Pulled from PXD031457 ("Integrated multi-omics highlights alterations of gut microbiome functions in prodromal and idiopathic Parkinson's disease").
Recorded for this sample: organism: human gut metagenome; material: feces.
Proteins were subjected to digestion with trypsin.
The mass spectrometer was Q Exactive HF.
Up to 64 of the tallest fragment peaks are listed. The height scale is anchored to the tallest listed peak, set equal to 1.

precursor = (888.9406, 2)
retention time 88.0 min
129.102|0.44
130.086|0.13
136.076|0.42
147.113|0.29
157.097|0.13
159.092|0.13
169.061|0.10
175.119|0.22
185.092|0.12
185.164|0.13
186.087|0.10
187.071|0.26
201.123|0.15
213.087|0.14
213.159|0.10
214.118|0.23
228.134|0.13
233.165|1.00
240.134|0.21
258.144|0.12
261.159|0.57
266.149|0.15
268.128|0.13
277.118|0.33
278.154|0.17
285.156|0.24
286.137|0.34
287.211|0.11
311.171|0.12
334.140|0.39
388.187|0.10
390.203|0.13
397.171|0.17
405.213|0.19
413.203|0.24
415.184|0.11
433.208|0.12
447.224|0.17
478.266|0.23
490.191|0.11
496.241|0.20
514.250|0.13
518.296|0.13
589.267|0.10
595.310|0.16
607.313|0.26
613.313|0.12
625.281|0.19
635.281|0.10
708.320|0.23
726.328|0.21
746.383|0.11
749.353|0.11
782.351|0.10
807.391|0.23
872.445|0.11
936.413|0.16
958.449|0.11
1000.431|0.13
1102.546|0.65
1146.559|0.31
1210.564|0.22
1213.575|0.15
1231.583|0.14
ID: no reliable match